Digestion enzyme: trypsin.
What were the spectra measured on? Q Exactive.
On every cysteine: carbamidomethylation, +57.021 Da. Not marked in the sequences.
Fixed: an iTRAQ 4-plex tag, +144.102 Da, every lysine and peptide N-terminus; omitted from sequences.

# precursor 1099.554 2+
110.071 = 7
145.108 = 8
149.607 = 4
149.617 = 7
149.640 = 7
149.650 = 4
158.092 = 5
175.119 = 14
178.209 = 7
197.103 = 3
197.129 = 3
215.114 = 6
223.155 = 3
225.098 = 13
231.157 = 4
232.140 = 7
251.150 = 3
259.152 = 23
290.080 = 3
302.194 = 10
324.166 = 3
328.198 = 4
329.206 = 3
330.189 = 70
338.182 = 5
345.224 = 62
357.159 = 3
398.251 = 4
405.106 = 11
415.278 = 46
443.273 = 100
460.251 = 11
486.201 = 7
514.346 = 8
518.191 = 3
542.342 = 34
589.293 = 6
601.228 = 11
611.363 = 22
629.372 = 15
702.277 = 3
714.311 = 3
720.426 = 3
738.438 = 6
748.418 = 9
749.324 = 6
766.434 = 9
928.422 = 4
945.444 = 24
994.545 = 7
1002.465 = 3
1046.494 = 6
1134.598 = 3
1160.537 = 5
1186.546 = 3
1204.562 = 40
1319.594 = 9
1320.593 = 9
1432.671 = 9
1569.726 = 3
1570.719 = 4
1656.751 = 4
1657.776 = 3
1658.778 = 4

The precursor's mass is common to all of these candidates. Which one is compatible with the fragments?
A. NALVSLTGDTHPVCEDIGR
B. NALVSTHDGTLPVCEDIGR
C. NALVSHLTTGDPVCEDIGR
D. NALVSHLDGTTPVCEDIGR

Answer: D
Matched b and y ions stand at 14 for A, 14 for B, 17 for C and 20 for D.

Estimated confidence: very high
Identified fragments: 110.071 imm(H); 145.108 intact tag; 158.092 y(1)-NH3; 175.119 y(1); 197.103 SH-CO internal; 197.129 PV internal; 215.114 y(2)-NH3; 223.155 HL-CO internal; 225.098 SH internal; 231.157 a(1); 232.140 y(2); 251.150 HL internal; 259.152 b(1); 290.080 CE internal; 302.194 a(2); 324.166 VSH internal; 328.198 y(3)-NH3; 330.189 b(2); 338.182 SHL internal; 345.224 y(3); 357.159 PVC internal; 405.106 CED internal; 415.278 a(3); 443.273 b(3); 460.251 y(4); 486.201 PVCE internal; 514.346 a(4); 518.191 CEDI internal; 542.342 b(4); 589.293 y(5); 601.228 PVCED internal; 611.363 b(5)-H2O; 629.372 b(5); 714.311 PVCEDI internal; 738.438 a(6); 748.418 b(6)-H2O; 749.324 y(6); 766.434 b(6); 928.422 y(8)-NH3; 945.444 y(8); 994.545 b(8); 1046.494 y(9); 1134.598 b(10)-H2O; 1186.546 y(11)-H2O; 1204.562 y(11); 1319.594 y(12); 1320.593 y(12) 13C; 1432.671 y(13); 1569.726 y(14); 1570.719 y(14) 13C; 1656.751 y(15)